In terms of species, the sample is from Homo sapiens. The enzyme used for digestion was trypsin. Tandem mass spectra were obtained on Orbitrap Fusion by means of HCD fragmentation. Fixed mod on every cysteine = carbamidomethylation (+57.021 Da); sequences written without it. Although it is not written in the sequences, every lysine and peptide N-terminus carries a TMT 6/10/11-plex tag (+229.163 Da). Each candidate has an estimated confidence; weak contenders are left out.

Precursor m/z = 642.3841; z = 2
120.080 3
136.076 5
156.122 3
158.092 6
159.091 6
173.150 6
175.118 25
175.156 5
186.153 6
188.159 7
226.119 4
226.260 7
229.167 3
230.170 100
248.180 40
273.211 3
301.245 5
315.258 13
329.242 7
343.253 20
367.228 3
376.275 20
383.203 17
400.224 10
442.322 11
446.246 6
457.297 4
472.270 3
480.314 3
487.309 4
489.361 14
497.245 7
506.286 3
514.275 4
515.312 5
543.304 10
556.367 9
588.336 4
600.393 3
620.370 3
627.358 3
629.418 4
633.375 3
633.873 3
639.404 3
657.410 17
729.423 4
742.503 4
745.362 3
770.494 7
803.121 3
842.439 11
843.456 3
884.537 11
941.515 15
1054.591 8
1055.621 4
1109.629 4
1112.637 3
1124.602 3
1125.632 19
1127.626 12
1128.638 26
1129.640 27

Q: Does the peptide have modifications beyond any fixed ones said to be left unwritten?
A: None to report.

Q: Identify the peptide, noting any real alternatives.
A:
1. LVNTINPGAR [0.99]

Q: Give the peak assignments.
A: y1-NH3 (158.092); y1 (175.118); internal PGA (226.119); tag ion (230.170); a1 (315.258); b1 (343.253); y4-NH3 (383.203); y4 (400.224); b2 (442.322); y5-NH3 (497.245); y5 (514.275); b3 (556.367); y6 (627.358); a4 (629.418); parent-H2O++ (633.375); parent-NH3++ (633.873); b4-H2O (639.404); b4 (657.410); a5 (742.503); b5 (770.494); y8 (842.439); b6 (884.537); y9 (941.515)

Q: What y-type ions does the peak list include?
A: y1, y4, y5, y6, y8 and y9.

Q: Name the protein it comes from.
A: Regulator of nonsense transcripts 1 (UPF1, Q92900), residues 930 to 939.